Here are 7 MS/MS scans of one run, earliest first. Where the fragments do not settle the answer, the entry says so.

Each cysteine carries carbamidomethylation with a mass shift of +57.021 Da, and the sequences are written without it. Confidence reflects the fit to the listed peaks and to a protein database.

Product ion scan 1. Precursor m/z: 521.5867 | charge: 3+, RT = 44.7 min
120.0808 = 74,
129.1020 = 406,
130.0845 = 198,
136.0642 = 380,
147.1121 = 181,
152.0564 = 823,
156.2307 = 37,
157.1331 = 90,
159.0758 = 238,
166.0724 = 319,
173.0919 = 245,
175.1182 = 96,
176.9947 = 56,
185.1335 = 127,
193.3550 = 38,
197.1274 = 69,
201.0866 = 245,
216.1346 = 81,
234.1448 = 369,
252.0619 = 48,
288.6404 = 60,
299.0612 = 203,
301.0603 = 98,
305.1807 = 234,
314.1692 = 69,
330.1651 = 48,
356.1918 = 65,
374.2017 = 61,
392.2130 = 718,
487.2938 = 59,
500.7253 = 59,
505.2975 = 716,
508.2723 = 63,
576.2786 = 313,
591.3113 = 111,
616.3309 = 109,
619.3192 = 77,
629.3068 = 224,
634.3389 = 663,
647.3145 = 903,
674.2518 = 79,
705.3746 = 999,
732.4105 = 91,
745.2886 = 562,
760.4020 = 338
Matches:
1. KTGS[+79.9663]YGALAEISASK - 75%
2. KT[+79.9663]GSYGALAEISASK - 25%
Matched peaks (best match): y7 705.3746 | b7-H3PO4 647.3145 | y4 392.2130 | y5 505.2975 | y6 634.3389 | b7 745.2886 | y1-H2O 129.1020 | y2 234.1448 | b8-H3PO4 760.4020 | b6-H3PO4 576.2786 | internal-AE 201.0866 | internal-AE-CO 173.0919 | internal-TG 159.0758 | y3 305.1807 | y1-NH3 130.0845 | y1 147.1121 | y6-H2O 616.3309 | y2-H2O 216.1346 | b6 674.2518 | internal-LAE 314.1692 | b4-H3PO4 356.1918 | y4-H2O 374.2017 | b6-H3PO4++ 288.6404 | internal-EIS 330.1651

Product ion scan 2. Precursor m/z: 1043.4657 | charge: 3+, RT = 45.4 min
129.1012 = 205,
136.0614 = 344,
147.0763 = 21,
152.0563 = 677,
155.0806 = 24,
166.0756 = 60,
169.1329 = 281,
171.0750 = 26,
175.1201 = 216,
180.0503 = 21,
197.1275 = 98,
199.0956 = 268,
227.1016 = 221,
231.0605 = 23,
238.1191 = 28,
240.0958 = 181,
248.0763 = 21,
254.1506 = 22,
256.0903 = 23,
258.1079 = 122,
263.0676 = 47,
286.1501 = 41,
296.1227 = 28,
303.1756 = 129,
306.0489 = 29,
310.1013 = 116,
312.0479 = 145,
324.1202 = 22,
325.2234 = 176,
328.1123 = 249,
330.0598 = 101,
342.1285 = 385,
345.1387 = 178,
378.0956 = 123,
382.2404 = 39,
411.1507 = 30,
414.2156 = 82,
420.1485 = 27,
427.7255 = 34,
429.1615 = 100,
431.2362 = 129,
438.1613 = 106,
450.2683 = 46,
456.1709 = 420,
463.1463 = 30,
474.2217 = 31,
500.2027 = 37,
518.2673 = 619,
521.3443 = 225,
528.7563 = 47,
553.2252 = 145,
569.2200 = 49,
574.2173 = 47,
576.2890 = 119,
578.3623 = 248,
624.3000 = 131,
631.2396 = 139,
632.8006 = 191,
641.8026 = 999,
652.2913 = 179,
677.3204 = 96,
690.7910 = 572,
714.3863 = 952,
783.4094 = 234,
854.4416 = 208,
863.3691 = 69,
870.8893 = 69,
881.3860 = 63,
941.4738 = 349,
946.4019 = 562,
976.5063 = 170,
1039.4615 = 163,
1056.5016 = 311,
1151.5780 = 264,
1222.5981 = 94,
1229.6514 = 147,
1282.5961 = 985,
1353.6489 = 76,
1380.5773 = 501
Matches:
1. [-17.0265]-QSEQPVKPVGPVM[+15.9949]DDAAPEDSAS[+79.9663]PVSQQR - 99%
Matched peaks: y12-H3PO4++ 641.8026 | y12-H3PO4 1282.5961 | y6 714.3863 | y4 518.2673 | y12++ 690.7910 | y12 1380.5773 | b4 456.1709 | internal-PED 342.1285 | y9-H3PO4 941.4738 | y10-H3PO4 1056.5016 | internal-PV-CO 169.1329 | b3 328.1123 | internal-PVKPVG 578.3623 | y7-H3PO4 783.4094 | internal-PVKPV 521.3443 | internal-PE 227.1016 | y1 175.1201 | y8-H3PO4 854.4416 | internal-EQ-H2O 240.0958 | b6 652.2913 | internal-SEQ 345.1387 | internal-PVK 325.2234 | b9 976.5063 | y9 1039.4615 | b12 1229.6514 | b5 553.2252 | a6 624.3000 | y3 431.2362 | y2 303.1756 | internal-M[+15.9949]DD 378.0956 | internal-EQ 258.1079 | b3-H2O 310.1013 | b4-H2O 438.1613 | internal-PEDS 429.1615 | internal-PV 197.1275 | y13-H3PO4++ 677.3204 | y13-H3PO4 1353.6489 | y7-H2O 863.3691 | y7 881.3860 | internal-M[+15.9949]D 263.0676 | internal-PVM[+15.9949]DD 574.2173 | y10-H3PO4++ 528.7563 | internal-PVGPV 450.2683 | y2-NH3 286.1501 | y8-H3PO4++ 427.7255 | a2 171.0750 | internal-GP 155.0806 | internal-DD 231.0605 | internal-PED-H2O 324.1202 | internal-PVG 254.1506

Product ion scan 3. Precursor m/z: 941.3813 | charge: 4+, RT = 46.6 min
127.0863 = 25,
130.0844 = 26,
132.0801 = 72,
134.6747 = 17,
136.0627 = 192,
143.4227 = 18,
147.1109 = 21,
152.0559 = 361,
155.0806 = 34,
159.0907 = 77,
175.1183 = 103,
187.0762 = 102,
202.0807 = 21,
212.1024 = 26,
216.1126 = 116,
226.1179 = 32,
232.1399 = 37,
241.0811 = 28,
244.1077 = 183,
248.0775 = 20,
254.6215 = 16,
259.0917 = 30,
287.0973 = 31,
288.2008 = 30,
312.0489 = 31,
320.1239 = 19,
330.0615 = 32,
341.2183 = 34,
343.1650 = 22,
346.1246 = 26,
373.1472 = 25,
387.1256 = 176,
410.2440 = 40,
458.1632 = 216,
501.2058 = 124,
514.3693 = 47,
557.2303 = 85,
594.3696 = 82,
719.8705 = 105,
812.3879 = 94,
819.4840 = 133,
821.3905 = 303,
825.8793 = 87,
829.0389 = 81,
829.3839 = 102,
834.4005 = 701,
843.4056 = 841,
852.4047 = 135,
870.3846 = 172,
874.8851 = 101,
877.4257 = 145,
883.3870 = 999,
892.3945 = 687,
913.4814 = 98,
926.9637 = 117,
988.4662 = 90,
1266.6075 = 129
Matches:
1. GWEES[+79.9663]GEGWGEEEASLETSDHEGS[+79.9663]HAPQPRPPK - 20%
2. GWEES[+79.9663]GEGWGEEEASLETS[+79.9663]DHEGSHAPQPRPPK - 10%
3. GWEESGEGWGEEEAS[+79.9663]LETSDHEGS[+79.9663]HAPQPRPPK - 10%
4. GWEES[+79.9663]GEGWGEEEAS[+79.9663]LETSDHEGSHAPQPRPPK - 5%
Matched peaks (best match): b2 244.1077 | y7 819.4840 | a2 216.1126 | y5 594.3696 | immonium W 159.0907 | y7++ 410.2440 | y3 341.2183 | y1-NH3 130.0844 | b3 373.1472 | y1 147.1109

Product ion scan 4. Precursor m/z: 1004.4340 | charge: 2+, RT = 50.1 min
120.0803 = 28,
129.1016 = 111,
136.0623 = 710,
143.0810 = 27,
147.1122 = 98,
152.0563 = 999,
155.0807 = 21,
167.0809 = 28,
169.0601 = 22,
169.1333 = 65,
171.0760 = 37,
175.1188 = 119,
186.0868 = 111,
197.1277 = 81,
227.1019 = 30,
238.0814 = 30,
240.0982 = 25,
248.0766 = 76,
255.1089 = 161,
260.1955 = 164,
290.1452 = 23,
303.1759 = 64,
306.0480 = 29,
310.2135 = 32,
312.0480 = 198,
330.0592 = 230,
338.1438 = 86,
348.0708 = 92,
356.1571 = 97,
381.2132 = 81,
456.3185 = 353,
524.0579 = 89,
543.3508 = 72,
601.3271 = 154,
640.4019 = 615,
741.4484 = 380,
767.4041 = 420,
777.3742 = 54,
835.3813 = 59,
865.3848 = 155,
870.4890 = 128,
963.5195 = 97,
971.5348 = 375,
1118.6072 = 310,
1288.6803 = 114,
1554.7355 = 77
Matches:
1. ANS[+79.9663]TSDSM[+15.9949]FTETPSPVLK - 75%
2. ANST[+79.9663]SDSM[+15.9949]FTETPSPVLK - 10%
3. ANSTSDS[+79.9663]M[+15.9949]FTETPSPVLK - 5%
Matched peaks (best match): y6 640.4019 | y7 741.4484 | y9 971.5348 | y4 456.3185 | y10 1118.6072 | y2 260.1955 | b3-H3PO4 255.1089 | y8 870.4890 | y12-CH4SO 1288.6803 | y1-H2O 129.1016 | b2 186.0868 | y1 147.1122 | b4-H3PO4 356.1571 | internal-PV 197.1277 | internal-PSPV 381.2132 | y14 1554.7355 | y5 543.3508 | internal-PV-CO 169.1333 | internal-PVL 310.2135 | immonium F 120.0803 | b2-NH3 169.0601

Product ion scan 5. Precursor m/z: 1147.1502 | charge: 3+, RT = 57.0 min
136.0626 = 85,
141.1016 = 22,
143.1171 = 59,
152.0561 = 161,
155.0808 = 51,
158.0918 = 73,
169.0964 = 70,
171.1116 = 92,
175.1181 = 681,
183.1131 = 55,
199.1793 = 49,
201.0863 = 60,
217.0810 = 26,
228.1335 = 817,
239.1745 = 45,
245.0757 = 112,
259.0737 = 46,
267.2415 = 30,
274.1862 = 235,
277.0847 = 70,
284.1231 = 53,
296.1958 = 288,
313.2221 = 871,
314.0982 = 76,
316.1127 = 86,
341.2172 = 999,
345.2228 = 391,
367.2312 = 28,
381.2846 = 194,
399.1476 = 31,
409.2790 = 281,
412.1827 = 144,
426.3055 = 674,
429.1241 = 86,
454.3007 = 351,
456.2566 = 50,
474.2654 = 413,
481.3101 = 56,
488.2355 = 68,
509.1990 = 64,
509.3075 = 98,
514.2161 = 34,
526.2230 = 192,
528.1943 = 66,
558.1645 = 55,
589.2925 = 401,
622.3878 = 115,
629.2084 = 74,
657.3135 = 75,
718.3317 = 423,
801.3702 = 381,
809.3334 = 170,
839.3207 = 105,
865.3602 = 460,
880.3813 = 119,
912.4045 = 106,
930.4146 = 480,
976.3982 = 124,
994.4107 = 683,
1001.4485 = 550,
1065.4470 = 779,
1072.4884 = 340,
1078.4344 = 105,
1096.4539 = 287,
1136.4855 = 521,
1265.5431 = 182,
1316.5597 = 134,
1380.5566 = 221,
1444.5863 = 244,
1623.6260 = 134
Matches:
1. LGGLLPAGGENGPEATDVS[+79.9663]DEDEAAEM[+15.9949]EDEAVR - 90%
2. LGGLLPAGGENGPEAT[+79.9663]DVSDEDEAAEM[+15.9949]EDEAVR - 5%
Matched peaks (best match): b4 341.2172 | a4 313.2221 | b3 228.1335 | y9 1065.4470 | y8 994.4107 | y1 175.1181 | a5 426.3055 | y9-CH4SO 1001.4485 | y10 1136.4855 | y8-CH4SO 930.4146 | y6 718.3317 | y4 474.2654 | y5 589.2925 | y3 345.2228 | y7-CH4SO 801.3702 | b5 454.3007 | y10-CH4SO 1072.4884 | y28-H3PO4++ 1444.5863 | y2 274.1862 | y12 1380.5566 | internal-PAGGEN 526.2230 | internal-PAGGE 412.1827 | y12-CH4SO 1316.5597 | y8-H2O 976.3982 | b7 622.3878 | internal-DE 245.0757 | b2 171.1116 | internal-DEA 316.1127 | y1-NH3 158.0918 | internal-PA 169.0964 | internal-EM[+15.9949] 277.0847 | internal-EA 201.0863 | a2 143.1171 | internal-GPE 284.1231 | internal-GP 155.0808 | y4-H2O 456.2566 | internal-EM[+15.9949]-H2O 259.0737 | internal-PEATD 514.2161 | internal-TD 217.0810 | internal-PA-CO 141.1016

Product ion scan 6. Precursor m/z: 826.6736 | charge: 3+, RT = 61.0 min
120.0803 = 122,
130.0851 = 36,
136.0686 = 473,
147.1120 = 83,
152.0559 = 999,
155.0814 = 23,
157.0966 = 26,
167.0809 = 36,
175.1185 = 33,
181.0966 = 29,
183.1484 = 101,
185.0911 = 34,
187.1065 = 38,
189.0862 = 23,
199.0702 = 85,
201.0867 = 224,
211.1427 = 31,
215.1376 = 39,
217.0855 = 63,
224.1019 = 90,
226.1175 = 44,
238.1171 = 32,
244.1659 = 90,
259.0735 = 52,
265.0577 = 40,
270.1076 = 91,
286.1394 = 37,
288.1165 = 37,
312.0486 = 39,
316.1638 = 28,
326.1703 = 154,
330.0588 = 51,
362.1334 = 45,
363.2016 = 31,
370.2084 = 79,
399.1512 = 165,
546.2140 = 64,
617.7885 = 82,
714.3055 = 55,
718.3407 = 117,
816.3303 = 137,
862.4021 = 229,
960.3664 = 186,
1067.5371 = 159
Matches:
1. ESAEFSVLEYSEM[+15.9949]GSSFNGS[+79.9663]PK - 90%
Matched peaks: y9-H3PO4 862.4021 | y9 960.3664 | b4-H2O 399.1512 | y7 816.3303 | immonium F 120.0803 | y7-H3PO4 718.3407 | b3-H2O 270.1076 | y2 244.1659 | b2-H2O 199.0702 | y1 147.1120 | y4-H3PO4 370.2084 | b5-H2O 546.2140 | b2 217.0855 | b3 288.1165 | y1-NH3 130.0851 | y6-H3PO4++ 316.1638 | y3-H3PO4++ 157.0966 | a2 189.0862

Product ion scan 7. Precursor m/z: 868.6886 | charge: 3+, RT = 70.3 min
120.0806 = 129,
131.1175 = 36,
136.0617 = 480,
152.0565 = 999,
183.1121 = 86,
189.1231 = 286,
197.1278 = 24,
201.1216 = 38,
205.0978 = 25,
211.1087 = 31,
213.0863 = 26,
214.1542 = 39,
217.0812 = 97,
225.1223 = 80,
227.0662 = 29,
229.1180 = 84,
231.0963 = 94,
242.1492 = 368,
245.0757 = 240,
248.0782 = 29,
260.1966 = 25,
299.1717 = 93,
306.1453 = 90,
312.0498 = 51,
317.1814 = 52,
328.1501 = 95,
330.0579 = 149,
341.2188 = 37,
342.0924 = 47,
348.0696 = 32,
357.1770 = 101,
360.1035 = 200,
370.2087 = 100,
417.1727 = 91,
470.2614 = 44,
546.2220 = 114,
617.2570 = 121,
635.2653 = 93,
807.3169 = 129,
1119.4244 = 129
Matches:
1. FGTEEAGDGAS[+79.9663]DLDEDEDLQIQVA - 90%
Matched peaks: y2 189.1231 | internal-DED 360.1035 | b8 807.3169 | b12-H3PO4 1119.4244 | immonium F 120.0806 | b6-H2O 617.2570 | b5-H2O 546.2220 | internal-DLQ 357.1770 | internal-QIQ 370.2087 | b6 635.2653 | y3-H2O 299.1717 | b4-H2O 417.1727 | b3 306.1453 | y3 317.1814 | internal-DED-H2O 342.0924 | internal-DLQI 470.2614 | internal-IQV 341.2188 | b2 205.0978

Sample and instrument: Sample origin: Mus musculus. Cells lysed in 8 M urea, reduced, alkylated, trypsin-bead digested, C18 desalted; phosphopeptides enriched with TiO2; label-free LC-MS/MS on Q Exactive, Mascot search, Pescal quantification. The sample: strain: MMTV-PyMT tumour-derived cancer cells; material: cultured tumour epithelial cells; time: 2 days; extract: phosphopeptides (TiO2 enrichment). The enzyme used for digestion was trypsin. Instrument for these spectra: Q Exactive.